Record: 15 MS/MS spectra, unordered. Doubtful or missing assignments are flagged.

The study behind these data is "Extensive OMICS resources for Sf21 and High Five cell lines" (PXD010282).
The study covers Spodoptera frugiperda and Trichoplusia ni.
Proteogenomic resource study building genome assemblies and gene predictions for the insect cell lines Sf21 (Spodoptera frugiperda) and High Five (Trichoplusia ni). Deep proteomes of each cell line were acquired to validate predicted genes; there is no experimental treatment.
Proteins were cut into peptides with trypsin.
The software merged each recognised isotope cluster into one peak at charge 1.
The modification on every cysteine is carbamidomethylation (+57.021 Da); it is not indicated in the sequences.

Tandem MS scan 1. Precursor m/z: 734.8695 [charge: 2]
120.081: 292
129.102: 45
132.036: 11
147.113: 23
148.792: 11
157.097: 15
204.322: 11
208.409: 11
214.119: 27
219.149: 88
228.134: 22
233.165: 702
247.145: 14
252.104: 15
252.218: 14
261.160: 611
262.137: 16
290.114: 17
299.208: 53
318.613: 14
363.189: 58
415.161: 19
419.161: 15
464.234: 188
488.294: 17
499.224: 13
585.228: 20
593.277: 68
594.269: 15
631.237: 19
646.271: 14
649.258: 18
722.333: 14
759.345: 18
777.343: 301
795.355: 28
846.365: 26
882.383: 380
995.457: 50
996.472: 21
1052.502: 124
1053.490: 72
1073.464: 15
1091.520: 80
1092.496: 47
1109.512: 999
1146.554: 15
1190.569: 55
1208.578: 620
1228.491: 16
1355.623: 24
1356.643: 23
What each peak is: no assignments
Likeliest peptide: unidentified

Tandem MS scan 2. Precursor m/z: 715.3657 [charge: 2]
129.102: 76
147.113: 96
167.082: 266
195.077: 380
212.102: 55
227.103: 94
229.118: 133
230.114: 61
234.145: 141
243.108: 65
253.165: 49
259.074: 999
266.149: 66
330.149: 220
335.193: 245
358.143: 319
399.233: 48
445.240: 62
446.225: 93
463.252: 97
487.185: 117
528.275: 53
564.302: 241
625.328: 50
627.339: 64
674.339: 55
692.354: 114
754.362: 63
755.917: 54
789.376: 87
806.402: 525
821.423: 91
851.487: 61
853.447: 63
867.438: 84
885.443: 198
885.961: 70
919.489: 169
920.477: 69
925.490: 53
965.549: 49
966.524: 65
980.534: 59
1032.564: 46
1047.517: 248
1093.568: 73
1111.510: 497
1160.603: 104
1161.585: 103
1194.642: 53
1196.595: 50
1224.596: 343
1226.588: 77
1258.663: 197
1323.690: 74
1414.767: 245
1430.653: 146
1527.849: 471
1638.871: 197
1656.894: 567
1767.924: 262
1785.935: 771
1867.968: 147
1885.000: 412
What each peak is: no assignments
Likeliest peptide: not identified

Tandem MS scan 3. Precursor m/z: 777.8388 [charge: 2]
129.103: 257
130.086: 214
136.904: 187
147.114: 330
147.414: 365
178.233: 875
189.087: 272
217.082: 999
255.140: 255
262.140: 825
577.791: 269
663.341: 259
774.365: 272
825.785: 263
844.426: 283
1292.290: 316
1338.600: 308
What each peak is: 147.114 [y1 +K], 262.140 [y2 +D], 844.426 [y7], 1338.600 [y11], 217.082 [b2 +SE], 129.103 [y1-H2O], 130.086 [y1-NH3], 189.087 [a2]
Likeliest peptide: SESEDYHNAFLDK (90%)
Mods: none
Calculated mass: 1553.6634 Da
Explained intensity: 53%

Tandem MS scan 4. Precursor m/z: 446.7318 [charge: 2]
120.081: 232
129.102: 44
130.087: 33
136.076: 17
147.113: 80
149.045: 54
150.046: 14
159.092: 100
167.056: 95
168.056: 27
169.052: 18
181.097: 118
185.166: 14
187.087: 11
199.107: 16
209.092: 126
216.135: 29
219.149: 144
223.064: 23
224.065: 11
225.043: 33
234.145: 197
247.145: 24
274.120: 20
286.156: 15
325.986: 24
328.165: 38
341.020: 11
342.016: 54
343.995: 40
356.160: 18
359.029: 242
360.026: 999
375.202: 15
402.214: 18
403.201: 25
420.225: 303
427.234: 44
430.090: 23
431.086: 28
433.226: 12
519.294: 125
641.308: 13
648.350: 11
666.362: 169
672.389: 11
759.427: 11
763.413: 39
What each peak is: 147.113 [y1 +K], 234.145 [y2 +S], 420.225 [y3 +W], 519.294 [y4 +V], 666.362 [y5 +F], 763.413 [y6 +P], 129.102 [y1-H2O], 130.087 [y1-NH3], 216.135 [y2-H2O], 402.214 [y3-H2O], 403.201 [y3-NH3], 648.350 [y5-H2O], 209.092 [b2-H2O], 356.160 [b3-H2O], 641.308 [b5-H2O], 199.107 [a2], 219.149 [int. FV-CO], 247.145 [int. FV], 274.120 [int. WS], 286.156 [int. VW], 433.226 [int. FVW], 120.081 [immonium F], 159.092 [immonium W]
Likeliest peptide: EPFVWSK (98%)
Mods: none
Calculated mass: 891.4491 Da
Explained intensity: 48%

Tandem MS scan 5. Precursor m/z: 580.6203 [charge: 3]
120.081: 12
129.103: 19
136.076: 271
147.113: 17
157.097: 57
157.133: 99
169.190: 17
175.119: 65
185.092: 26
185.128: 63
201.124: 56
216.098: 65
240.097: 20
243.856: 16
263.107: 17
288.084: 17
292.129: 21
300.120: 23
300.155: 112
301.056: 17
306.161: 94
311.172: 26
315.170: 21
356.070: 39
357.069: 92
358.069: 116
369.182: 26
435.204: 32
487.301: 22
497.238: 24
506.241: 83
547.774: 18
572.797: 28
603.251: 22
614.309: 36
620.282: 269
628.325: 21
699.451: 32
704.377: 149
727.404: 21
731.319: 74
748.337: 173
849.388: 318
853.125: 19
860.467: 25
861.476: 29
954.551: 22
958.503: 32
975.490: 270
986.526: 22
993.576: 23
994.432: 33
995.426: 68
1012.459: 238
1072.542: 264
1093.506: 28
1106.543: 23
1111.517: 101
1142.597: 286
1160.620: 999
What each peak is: no assignments
Likeliest peptide: no confident match

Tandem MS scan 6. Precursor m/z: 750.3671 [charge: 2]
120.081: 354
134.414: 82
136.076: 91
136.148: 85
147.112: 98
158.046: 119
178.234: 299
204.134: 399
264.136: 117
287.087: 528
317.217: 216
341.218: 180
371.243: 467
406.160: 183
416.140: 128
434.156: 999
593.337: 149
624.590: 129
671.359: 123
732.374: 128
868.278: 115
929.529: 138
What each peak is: no assignments
Likeliest peptide: not identified

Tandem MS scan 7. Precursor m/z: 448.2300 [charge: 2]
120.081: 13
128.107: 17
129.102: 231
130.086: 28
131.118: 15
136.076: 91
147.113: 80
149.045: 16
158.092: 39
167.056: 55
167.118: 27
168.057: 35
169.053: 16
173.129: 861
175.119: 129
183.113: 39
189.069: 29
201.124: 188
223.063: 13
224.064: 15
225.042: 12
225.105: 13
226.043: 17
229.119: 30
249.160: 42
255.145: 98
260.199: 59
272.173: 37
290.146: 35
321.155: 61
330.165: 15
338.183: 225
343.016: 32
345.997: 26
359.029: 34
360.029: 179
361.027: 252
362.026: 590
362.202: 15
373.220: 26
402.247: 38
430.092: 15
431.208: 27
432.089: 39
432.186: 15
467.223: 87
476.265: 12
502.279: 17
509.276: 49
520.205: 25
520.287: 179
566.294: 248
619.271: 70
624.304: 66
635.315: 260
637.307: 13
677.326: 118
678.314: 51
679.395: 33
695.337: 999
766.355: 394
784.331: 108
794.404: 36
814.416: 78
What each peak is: 175.119 [y1 +R], 338.183 [y2 +Y], 467.223 [y3 +E], 566.294 [y4 +V], 695.337 [y5 +E], 794.404 [y6 +V], 201.124 [b2 +TV], 330.165 [b3 +E], 158.092 [y1-NH3], 321.155 [y2-NH3], 677.326 [y5-H2O], 678.314 [y5-NH3], 183.113 [b2-H2O], 173.129 [a2], 229.119 [int. VE], 136.076 [immonium Y]
Likeliest peptide: TVEVEYR (95%)
Mods: none
Calculated mass: 894.4447 Da
Explained intensity: 48%

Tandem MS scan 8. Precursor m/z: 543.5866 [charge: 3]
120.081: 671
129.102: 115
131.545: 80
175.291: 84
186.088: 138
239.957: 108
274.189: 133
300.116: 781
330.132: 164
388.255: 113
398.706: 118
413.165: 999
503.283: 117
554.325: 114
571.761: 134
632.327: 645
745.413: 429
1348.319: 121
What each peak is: 388.255 [y3 +QIK], 503.283 [y4 +D], 632.327 [y5 +E], 745.413 [y6 +I], 129.102 [y1-H2O]
Likeliest peptide: YNGTVM[Oxidation]DSIEDQIK (90%)
Mods: oxidation on M6
Calculated mass: 1627.7400 Da
Explained intensity: 28%

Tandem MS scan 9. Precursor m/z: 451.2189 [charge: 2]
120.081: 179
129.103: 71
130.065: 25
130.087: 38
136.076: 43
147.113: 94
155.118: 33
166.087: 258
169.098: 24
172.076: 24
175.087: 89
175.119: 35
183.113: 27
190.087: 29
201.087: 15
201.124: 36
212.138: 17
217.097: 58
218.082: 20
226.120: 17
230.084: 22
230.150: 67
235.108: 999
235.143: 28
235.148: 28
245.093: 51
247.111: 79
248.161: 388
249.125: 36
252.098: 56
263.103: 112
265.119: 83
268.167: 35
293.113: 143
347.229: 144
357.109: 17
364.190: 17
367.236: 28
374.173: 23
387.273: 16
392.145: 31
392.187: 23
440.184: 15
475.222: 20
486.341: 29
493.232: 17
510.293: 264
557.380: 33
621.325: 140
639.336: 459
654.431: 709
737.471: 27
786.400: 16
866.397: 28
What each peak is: 147.113 [y1 +K], 248.161 [y2 +T], 347.229 [y3 +V], 510.293 [y4 +Y], 639.336 [y5 +E], 786.400 [y6 +F], 263.103 [b2 +DF], 392.145 [b3 +E], 129.103 [y1-H2O], 130.087 [y1-NH3], 230.150 [y2-H2O], 621.325 [y5-H2O], 245.093 [b2-H2O], 235.108 [a2], 183.113 [int. VT-H2O], 201.124 [int. VT], 265.119 [int. EY-CO], 293.113 [int. EY], 364.190 [int. YVT], 440.184 [int. FEY], 493.232 [int. EYVT], 120.081 [immonium F], 136.076 [immonium Y]
Likeliest peptide: DFEYVTK (95%)
Mods: none
Calculated mass: 900.4229 Da
Explained intensity: 65%

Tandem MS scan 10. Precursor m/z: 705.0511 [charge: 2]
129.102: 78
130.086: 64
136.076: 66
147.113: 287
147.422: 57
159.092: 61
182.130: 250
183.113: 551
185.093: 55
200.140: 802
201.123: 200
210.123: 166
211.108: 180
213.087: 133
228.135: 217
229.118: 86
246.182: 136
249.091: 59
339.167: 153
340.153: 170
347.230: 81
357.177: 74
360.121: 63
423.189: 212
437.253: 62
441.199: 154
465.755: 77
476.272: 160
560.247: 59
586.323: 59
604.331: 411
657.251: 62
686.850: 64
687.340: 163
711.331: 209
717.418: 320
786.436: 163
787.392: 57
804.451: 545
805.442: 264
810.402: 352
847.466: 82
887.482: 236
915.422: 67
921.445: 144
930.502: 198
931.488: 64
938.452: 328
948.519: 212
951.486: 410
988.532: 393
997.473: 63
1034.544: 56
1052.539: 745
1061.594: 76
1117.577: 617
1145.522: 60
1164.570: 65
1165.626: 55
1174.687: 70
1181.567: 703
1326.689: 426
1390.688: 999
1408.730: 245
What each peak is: no assignments
Likeliest peptide: no reliable match

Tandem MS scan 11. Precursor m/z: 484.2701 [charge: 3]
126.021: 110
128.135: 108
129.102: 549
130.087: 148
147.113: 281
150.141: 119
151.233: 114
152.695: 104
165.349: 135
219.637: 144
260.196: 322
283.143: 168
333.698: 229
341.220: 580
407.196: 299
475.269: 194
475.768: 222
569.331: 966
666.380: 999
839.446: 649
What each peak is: no assignments
Likeliest peptide: none found

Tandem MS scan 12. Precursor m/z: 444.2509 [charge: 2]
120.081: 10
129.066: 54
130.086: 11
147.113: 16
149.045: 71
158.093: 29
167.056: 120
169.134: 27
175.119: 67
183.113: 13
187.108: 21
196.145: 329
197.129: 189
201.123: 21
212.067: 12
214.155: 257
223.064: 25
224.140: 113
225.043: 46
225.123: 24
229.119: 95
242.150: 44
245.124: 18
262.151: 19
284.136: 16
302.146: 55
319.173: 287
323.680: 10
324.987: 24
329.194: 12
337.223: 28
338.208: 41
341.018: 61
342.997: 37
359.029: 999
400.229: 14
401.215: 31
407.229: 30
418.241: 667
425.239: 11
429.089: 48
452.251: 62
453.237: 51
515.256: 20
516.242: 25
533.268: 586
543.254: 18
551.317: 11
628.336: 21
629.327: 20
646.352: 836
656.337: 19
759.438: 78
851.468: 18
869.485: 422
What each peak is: 175.119 [y1 +R], 262.151 [y2 +S], 319.173 [y3 +G], 418.241 [y4 +V], 533.268 [y5 +D], 646.352 [y6 +L], 323.680 [y6 2+], 759.438 [y7 +I], 242.150 [b2 +QI], 158.093 [y1-NH3], 245.124 [y2-NH3], 302.146 [y3-NH3], 400.229 [y4-H2O], 401.215 [y4-NH3], 515.256 [y5-H2O], 516.242 [y5-NH3], 628.336 [y6-H2O], 629.327 [y6-NH3], 224.140 [b2-H2O], 225.123 [b2-NH3], 337.223 [b3-H2O], 338.208 [b3-NH3], 452.251 [b4-H2O], 453.237 [b4-NH3], 551.317 [b5-H2O], 214.155 [a2], 201.123 [int. LD-CO], 229.119 [int. LD]
Likeliest peptide: QILDVGSR (99%)
Mods: none
Calculated mass: 886.4872 Da
Explained intensity: 57%

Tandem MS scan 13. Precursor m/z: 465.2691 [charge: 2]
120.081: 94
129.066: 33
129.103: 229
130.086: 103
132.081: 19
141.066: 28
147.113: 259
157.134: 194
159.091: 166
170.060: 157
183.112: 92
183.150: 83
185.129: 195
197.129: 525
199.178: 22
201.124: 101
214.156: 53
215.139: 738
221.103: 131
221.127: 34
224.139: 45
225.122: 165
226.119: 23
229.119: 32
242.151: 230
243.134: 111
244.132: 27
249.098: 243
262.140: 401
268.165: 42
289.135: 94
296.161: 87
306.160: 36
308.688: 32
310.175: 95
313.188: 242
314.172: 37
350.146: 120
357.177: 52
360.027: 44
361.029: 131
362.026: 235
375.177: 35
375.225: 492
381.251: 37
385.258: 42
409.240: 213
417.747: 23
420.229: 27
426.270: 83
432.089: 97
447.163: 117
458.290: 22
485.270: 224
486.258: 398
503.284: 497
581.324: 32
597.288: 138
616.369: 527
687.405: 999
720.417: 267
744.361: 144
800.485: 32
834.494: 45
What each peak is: 147.113 [y1 +K], 262.140 [y2 +D], 375.225 [y3 +I], 503.284 [y4 +Q], 616.369 [y5 +L], 308.688 [y5 2+], 687.405 [y6 +A], 800.485 [y7 +L], 243.134 [b2 +EL], 314.172 [b3 +A], 129.103 [y1-H2O], 130.086 [y1-NH3], 244.132 [y2-H2O], 485.270 [y4-H2O], 486.258 [y4-NH3], 225.122 [b2-H2O], 296.161 [b3-H2O], 215.139 [a2], 157.134 [int. LA-CO], 185.129 [int. LA], 201.124 [int. ID-CO], 214.156 [int. LQ-CO], 229.119 [int. ID], 242.151 [int. LQ], 313.188 [int. ALQ], 357.177 [int. QID], 426.270 [int. LALQ]
Likeliest peptide: ELALQIDK (60%); else ELAIQIDK (40%)

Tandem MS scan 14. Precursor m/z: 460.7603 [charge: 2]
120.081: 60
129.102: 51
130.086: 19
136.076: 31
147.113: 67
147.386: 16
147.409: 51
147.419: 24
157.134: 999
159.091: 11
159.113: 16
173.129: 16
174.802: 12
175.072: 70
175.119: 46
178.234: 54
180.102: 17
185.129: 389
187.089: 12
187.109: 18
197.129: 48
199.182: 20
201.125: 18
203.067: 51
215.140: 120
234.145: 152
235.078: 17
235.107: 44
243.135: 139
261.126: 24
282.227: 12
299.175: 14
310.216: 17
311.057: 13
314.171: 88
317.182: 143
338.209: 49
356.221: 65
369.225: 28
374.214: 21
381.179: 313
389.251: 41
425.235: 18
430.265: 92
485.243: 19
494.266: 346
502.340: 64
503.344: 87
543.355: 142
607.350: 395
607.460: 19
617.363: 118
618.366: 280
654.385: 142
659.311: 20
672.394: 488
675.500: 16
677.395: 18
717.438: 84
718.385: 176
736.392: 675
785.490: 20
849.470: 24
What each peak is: 147.113 [y1 +K], 234.145 [y2 +S], 381.179 [y3 +M[Oxidation]], 494.266 [y4 +I], 607.350 [y5 +L], 736.392 [y6 +E], 849.470 [y7 +L], 425.235 [y7 2+], 185.129 [b2 +AL], 314.171 [b3 +E], 129.102 [y1-H2O], 130.086 [y1-NH3], 317.182 [y3-CH4SO], 430.265 [y4-CH4SO], 672.394 [y6-CH4SO], 718.385 [y6-H2O], 157.134 [a2], 215.140 [int. LE-CO], 243.135 [int. LE], 261.126 [int. IM[Oxidation]], 338.209 [int. LEL-H2O], 356.221 [int. LEL], 374.214 [int. LIM[Oxidation]]
Likeliest peptide: ALELIM[Oxidation]SK (98%)
Mods: oxidation on M6
Calculated mass: 919.5049 Da
Explained intensity: 73%

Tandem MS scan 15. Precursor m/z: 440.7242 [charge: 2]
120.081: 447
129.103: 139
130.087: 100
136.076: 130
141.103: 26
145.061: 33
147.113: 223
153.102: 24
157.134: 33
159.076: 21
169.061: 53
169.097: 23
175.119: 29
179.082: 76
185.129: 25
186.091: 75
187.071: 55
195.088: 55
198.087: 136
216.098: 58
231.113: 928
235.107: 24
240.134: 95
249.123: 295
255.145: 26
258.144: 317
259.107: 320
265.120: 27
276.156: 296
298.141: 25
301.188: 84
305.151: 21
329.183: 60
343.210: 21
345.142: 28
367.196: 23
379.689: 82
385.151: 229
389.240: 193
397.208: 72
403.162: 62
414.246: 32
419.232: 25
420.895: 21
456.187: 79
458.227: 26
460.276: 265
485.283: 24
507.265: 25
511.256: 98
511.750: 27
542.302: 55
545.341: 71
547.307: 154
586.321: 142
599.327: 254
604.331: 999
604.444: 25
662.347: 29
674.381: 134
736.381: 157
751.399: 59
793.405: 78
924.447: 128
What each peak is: 147.113 [y1 +K], 276.156 [y2 +E], 389.240 [y3 +I], 460.276 [y4 +A], 547.307 [y5 +S], 604.331 [y6 +G], 751.399 [y7 +F], 129.103 [y1-H2O], 130.087 [y1-NH3], 258.144 [y2-H2O], 586.321 [y6-H2O], 367.196 [y7-H2O 2+], 259.107 [b2-H2O], 403.162 [b4-H2O], 249.123 [a2], 145.061 [int. GS], 157.134 [int. AI-CO], 159.076 [int. SA], 185.129 [int. AI], 198.087 [int. GSA-H2O], 216.098 [int. GSA], 329.183 [int. GSAI], 120.081 [immonium F]
Likeliest peptide: EFGSAIEK (99%)
Mods: none
Calculated mass: 879.4338 Da
Explained intensity: 56%